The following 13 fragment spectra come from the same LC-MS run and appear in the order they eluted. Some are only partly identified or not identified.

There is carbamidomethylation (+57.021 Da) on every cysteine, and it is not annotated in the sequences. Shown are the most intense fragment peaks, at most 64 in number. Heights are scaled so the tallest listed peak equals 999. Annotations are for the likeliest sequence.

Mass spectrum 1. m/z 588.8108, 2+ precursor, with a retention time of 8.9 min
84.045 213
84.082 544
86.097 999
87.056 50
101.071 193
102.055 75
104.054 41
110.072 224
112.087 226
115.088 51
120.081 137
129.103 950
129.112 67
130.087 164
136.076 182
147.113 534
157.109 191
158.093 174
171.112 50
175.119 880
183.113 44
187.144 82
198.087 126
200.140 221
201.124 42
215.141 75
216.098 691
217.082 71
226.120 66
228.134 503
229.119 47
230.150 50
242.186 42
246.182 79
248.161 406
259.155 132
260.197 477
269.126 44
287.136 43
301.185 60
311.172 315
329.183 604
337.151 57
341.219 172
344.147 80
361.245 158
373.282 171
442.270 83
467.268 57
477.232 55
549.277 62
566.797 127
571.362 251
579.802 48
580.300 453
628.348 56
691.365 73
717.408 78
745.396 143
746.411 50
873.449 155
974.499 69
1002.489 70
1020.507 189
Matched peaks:
m/z 84.045: Imm-E-H2O
m/z 101.071: Imm-Q
m/z 102.055: Imm-E
m/z 112.087: Imm-R-NH3
m/z 120.081: Imm-F
m/z 129.112: a1
m/z 157.109: y1-H2O
m/z 158.093: y1-NH3
m/z 175.119: y1
m/z 287.136: y2-NH3
m/z 549.277: b5
m/z 579.802: prec-H2O++
m/z 580.300: prec-NH3++
m/z 628.348: y5
m/z 745.396: b7
m/z 873.449: b8
m/z 974.499: a9
m/z 1002.489: b9
m/z 1020.507: y9
First choice: RFGSTPVQER - 0.99
Mass error: +2.0 ppm

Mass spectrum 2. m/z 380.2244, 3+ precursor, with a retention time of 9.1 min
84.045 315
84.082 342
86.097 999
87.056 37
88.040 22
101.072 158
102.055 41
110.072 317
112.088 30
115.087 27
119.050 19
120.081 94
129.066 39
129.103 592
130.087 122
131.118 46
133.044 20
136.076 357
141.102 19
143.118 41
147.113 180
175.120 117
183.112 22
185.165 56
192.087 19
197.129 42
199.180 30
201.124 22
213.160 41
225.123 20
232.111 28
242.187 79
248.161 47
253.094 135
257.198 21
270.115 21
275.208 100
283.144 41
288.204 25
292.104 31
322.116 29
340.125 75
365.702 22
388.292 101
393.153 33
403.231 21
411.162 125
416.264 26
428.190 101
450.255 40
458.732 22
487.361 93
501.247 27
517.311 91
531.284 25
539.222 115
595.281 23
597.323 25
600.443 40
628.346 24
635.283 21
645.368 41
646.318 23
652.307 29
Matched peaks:
m/z 84.045: Imm-Q-NH3
m/z 84.082: Imm-K-NH3
m/z 86.097: Imm-L/I
m/z 88.040: Imm-D
m/z 101.072: Imm-Q
m/z 110.072: Imm-H
m/z 129.103: y1-H2O
m/z 130.087: y1-NH3
m/z 147.113: y1
m/z 185.165: LV-CO internal
m/z 213.160: LV internal
m/z 242.187: LK internal
m/z 253.094: b2
m/z 257.198: y2-H2O
m/z 270.115: b5++
m/z 275.208: y2
m/z 322.116: b3-H2O
m/z 340.125: b3
m/z 388.292: y3
m/z 393.153: b4-H2O
m/z 411.162: b4
m/z 487.361: y4
m/z 539.222: b5
m/z 600.443: y5
m/z 635.283: b6-NH3
m/z 652.307: b6
First choice: HDSAQLVLKK - 0.99
Mass error: +0.7 ppm

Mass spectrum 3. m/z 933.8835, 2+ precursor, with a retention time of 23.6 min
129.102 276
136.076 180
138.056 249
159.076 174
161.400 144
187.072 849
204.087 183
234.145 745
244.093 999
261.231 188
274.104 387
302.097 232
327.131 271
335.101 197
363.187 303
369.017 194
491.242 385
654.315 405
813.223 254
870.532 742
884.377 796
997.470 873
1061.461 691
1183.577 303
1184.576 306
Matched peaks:
m/z 129.102: y1-H2O
m/z 136.076: Imm-Y
m/z 159.076: a2
m/z 187.072: b2
m/z 234.145: y2
m/z 244.093: b3
m/z 274.104: GES internal
m/z 302.097: DGE internal
m/z 335.101: SCS internal
m/z 363.187: y3
m/z 491.242: y4
m/z 654.315: y5
m/z 884.377: y7-CH4SO
m/z 997.470: y8-CH4SO
m/z 1061.461: y8
First choice: ADGESCSVLM(+15.99)M(+15.99)YQESK - 0.90
Mass error: +2.3 ppm

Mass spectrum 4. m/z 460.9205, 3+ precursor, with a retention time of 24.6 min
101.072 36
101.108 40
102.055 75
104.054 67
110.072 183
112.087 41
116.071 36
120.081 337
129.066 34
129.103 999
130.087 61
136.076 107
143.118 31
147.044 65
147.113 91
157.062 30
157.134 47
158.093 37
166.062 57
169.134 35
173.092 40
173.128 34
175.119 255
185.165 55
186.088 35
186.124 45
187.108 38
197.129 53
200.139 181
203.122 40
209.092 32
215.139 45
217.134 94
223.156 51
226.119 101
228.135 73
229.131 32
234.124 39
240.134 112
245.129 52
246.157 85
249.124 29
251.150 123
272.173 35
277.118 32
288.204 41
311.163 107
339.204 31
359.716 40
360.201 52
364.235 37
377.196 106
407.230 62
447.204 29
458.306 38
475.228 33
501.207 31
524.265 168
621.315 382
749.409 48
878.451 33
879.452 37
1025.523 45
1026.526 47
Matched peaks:
m/z 101.108: a1
m/z 102.055: Imm-E
m/z 104.054: Imm-M
m/z 112.087: Imm-R-NH3
m/z 120.081: Imm-F
m/z 158.093: y1-NH3
m/z 175.119: y1
m/z 226.119: b2-NH3
m/z 229.131: y2-NH3
m/z 246.157: y2
m/z 311.163: y5++
m/z 339.204: b3-NH3
m/z 377.196: y3
m/z 447.204: PFMA internal
m/z 524.265: y4
m/z 621.315: y5
m/z 749.409: y6
m/z 878.451: y7
m/z 879.452: y7 13C
m/z 1025.523: y8
m/z 1026.526: y8 13C
First choice: KNIFEKPFMAR - 0.99
Mass error: +0.9 ppm

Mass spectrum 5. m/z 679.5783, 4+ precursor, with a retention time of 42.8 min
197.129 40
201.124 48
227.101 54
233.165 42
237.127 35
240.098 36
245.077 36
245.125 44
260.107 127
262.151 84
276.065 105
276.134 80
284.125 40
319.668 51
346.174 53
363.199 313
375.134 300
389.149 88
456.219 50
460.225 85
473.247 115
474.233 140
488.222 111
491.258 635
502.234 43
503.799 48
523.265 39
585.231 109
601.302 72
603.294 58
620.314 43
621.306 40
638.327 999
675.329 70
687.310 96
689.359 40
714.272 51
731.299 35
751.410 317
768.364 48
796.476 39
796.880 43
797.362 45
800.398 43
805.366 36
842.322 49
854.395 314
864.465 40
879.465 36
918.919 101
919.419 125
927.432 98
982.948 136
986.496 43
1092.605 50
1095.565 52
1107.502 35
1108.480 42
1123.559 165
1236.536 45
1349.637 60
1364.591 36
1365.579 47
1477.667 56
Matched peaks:
m/z 227.101: PE internal
m/z 237.127: y4-H2O++
m/z 245.077: DE internal
m/z 245.125: y2-NH3
m/z 260.107: b2
m/z 262.151: y2
m/z 276.065: CD internal
m/z 276.134: FQ internal
m/z 319.668: y5++
m/z 346.174: y3-NH3
m/z 363.199: y3
m/z 375.134: b3
m/z 389.149: CDI internal
m/z 460.225: a4
m/z 473.247: y4-H2O
m/z 474.233: y4-NH3
m/z 488.222: b4
m/z 491.258: y4
m/z 502.234: CDIL internal
m/z 523.265: KQEH internal
m/z 585.231: PEWGD internal
m/z 601.302: b5
m/z 620.314: y5-H2O
m/z 621.306: y5-NH3
m/z 638.327: y5
m/z 675.329: b11++
m/z 714.272: PEWGDE internal
m/z 751.410: y6
m/z 768.364: b12++
m/z 796.880: b13++
m/z 854.395: b14++
m/z 879.465: y7
m/z 918.919: b15++
m/z 919.419: b15++ 13C
m/z 982.948: b16++
m/z 986.496: b8
m/z 1095.565: a9
m/z 1123.559: b9
m/z 1477.667: y12-H2O
First choice: VCDILKQEHPEWGDEQLFQTSR - 0.99
Mass error: +3.0 ppm

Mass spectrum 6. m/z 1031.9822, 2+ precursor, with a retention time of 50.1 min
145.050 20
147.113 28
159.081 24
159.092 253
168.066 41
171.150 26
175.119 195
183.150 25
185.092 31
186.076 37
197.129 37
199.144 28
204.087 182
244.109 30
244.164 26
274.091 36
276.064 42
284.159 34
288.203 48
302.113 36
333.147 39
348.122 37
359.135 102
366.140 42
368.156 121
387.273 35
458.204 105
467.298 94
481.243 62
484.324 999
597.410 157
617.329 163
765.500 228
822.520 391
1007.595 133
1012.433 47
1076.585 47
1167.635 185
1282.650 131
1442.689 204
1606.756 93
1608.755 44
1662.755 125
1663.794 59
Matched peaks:
m/z 159.092: Imm-W
m/z 175.119: y1
m/z 197.129: PV internal
m/z 244.109: WG internal
m/z 276.064: CD internal
m/z 288.203: y2
m/z 302.113: DW internal
m/z 359.135: DWG internal
m/z 387.273: y3
m/z 458.204: b4
m/z 467.298: y4-NH3
m/z 484.324: y4
m/z 597.410: y5
m/z 765.500: y7
m/z 822.520: y8
m/z 1007.595: y10
m/z 1167.635: y11
m/z 1282.650: y12
m/z 1442.689: y13
m/z 1662.755: y15
First choice: VDWGYCDCGQGPALPVIR - 0.99
Mass error: +4.7 ppm

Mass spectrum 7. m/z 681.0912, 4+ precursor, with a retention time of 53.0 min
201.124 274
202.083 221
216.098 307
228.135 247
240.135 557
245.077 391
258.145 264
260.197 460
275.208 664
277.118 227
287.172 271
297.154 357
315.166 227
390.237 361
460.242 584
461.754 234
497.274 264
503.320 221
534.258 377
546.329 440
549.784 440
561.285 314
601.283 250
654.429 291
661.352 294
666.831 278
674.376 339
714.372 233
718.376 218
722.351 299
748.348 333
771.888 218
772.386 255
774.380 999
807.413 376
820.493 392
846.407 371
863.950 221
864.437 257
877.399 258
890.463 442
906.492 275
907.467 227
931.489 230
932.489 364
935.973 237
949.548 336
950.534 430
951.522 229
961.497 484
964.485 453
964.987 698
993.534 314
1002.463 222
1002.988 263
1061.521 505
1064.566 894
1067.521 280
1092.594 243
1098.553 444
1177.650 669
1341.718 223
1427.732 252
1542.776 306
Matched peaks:
m/z 260.197: y2
m/z 534.258: FEKE internal
m/z 546.329: y5
m/z 549.784: y10++
m/z 661.352: y6
m/z 666.831: y12++
m/z 718.376: b6
m/z 722.351: y13-NH3++
m/z 772.386: y7-NH3
m/z 774.380: y14++
m/z 846.407: y22+++
m/z 890.463: y8
m/z 932.489: b8
m/z 961.497: y9
m/z 1061.521: b9
m/z 1098.553: y10
First choice: ALFEKEVDELSQSFHATQDSAQLK - 0.99
Mass error: +2.3 ppm

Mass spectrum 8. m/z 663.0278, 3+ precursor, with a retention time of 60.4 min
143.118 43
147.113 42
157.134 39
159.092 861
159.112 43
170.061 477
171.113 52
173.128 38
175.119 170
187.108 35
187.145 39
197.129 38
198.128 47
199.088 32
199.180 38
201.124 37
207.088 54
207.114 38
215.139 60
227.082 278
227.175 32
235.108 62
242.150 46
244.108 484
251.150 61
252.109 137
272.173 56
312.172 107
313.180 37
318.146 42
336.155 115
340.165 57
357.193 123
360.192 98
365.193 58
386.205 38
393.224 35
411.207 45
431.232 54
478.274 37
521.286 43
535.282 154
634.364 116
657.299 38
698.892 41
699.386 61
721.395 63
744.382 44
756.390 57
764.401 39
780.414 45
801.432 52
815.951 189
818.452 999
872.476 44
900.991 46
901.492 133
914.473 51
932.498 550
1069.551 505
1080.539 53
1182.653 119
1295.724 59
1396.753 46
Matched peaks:
m/z 143.118: GL-CO internal
m/z 159.092: Imm-W
m/z 171.113: GL internal
m/z 173.128: SL-CO internal
m/z 175.119: y1
m/z 187.145: TL-CO internal
m/z 197.129: TL-H2O internal
m/z 199.180: LL-CO internal
m/z 201.124: SL internal
m/z 207.114: AY-CO internal
m/z 215.139: TL internal
m/z 227.175: LL internal
m/z 235.108: AY internal
m/z 242.150: LQ internal
m/z 244.108: b2
m/z 251.150: LH internal
m/z 252.109: HN internal
m/z 318.146: AYT-H2O internal
m/z 336.155: AYT internal
m/z 357.193: b3
m/z 365.193: LHN internal
m/z 393.224: y3
m/z 478.274: LLHN internal
m/z 521.286: y4
m/z 535.282: y9++
m/z 634.364: y5
m/z 698.892: y12++
m/z 721.395: y6
m/z 780.414: y13++
m/z 801.432: y7-NH3
m/z 815.951: y14++
m/z 818.452: y7
m/z 872.476: y15++
m/z 900.991: y16++
m/z 914.473: y8-H2O
m/z 932.498: y8
m/z 1069.551: y9
m/z 1182.653: y10
m/z 1295.724: y11
m/z 1396.753: y12
First choice: WGLAYTLLHNPSLQAFR - 0.99
Mass error: +7.0 ppm

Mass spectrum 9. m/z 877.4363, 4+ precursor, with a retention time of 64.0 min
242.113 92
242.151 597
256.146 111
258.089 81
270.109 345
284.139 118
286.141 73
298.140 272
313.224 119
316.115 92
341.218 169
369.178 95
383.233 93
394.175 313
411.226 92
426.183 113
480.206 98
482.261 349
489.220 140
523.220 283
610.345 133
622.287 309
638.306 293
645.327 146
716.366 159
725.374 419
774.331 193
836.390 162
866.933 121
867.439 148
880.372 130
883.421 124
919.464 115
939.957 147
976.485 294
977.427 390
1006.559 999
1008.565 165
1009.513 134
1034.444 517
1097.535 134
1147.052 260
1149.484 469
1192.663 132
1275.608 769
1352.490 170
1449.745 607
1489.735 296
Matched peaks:
m/z 242.113: PGS internal
m/z 242.151: ALG internal
m/z 286.141: PTS internal
m/z 298.140: PEA internal
m/z 411.226: PEAL internal
m/z 482.261: PEALA internal
m/z 610.345: y6
m/z 645.327: b6
m/z 716.366: b7
m/z 725.374: y13++
m/z 866.933: y15++
m/z 867.439: y15++ 13C
m/z 1006.559: y9
m/z 1009.513: y18++
m/z 1192.663: y11
m/z 1275.608: y23++
m/z 1449.745: y13
First choice: AYPEALAPGSTACVTPTSPWPCSVPWLGHALGR - 0.90
Mass error: +7.1 ppm

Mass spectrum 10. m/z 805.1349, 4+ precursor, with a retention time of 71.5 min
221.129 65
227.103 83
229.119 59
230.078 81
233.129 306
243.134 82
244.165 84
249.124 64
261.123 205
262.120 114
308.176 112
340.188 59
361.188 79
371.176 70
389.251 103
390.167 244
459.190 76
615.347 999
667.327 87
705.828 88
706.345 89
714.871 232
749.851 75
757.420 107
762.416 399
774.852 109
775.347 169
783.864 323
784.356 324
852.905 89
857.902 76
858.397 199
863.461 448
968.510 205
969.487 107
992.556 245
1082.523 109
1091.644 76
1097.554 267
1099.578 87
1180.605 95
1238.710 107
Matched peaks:
m/z 221.129: FT-CO internal
m/z 227.103: PE internal
m/z 233.129: PY-CO internal
m/z 243.134: EL internal
m/z 249.124: FT internal
m/z 261.123: PY internal
m/z 262.120: b2
m/z 308.176: y5++
m/z 340.188: PEL internal
m/z 361.188: b3
m/z 389.251: y3
m/z 390.167: PYE internal
m/z 615.347: y5
m/z 705.828: b11++
m/z 762.416: y6
m/z 783.864: b13-H2O++
m/z 784.356: b13-NH3++
m/z 858.397: y21+++
m/z 863.461: y7
m/z 1097.554: y9
m/z 1180.605: b9
First choice: FNVFHWHLVDDSSFPYESFTFPELTR - 0.90
Mass error: +3.8 ppm

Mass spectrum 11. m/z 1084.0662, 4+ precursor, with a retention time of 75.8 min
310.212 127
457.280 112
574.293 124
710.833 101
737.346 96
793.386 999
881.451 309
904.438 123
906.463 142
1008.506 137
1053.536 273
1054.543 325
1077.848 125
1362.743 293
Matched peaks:
m/z 310.212: IPV internal
m/z 457.280: PVLF internal
m/z 737.346: b6
m/z 793.386: y8
m/z 906.463: y9
m/z 1053.536: y10
m/z 1054.543: y10 13C
m/z 1362.743: y13
First choice: YPAYELYLYGEGSYAEEHKILPLTGIPVLFLPGNAGSYK - 0.60

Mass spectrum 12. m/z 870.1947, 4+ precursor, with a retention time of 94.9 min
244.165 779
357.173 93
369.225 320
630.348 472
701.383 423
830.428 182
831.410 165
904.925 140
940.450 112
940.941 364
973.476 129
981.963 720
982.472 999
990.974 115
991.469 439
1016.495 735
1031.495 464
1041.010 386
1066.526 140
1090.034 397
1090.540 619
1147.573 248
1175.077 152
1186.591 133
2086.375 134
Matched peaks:
m/z 244.165: y2
m/z 630.348: y6
m/z 701.383: y7
m/z 830.428: y8
m/z 904.925: b15++
m/z 940.450: b16++
m/z 981.963: b17-H2O++
m/z 982.472: b17-H2O++ 13C
m/z 990.974: b17++
m/z 1016.495: y10
m/z 1031.495: b18-H2O++
m/z 1090.034: b19++
m/z 1090.540: b19++ 13C
m/z 1175.077: b21++
m/z 1186.591: y12
First choice: VCIGSLHWLEEAEHFATVVIGLGEEAGESLPK - 0.90
Mass error: +6.1 ppm

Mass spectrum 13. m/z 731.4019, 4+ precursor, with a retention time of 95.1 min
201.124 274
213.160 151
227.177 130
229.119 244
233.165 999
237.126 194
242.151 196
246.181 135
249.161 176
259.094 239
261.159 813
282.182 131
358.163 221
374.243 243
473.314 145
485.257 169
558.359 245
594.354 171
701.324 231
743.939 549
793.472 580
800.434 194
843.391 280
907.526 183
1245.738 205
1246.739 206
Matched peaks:
m/z 201.124: TV internal
m/z 213.160: LV internal
m/z 227.177: IL internal
m/z 229.119: VE internal
m/z 233.165: a2
m/z 242.151: LQ internal
m/z 246.181: y2
m/z 259.094: EE internal
m/z 261.159: b2
m/z 358.163: EEV internal
m/z 374.243: b3
m/z 473.314: b4
m/z 558.359: y5
m/z 743.939: y13++
m/z 793.472: y14++
m/z 907.526: y16++
m/z 1245.738: y11
m/z 1246.739: y11 13C
First choice: FILVENTYEEVVLQTVMKDILQAVK - 0.90
Mass error: -1.3 ppm

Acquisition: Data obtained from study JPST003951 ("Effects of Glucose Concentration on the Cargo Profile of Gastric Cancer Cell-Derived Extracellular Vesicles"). Organism(s): Mus musculus. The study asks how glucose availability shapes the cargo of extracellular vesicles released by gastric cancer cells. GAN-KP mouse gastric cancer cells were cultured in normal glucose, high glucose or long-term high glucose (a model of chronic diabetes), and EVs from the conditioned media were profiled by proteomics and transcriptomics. Digestion enzyme: trypsin. Instrument of acquisition: Q Exactive.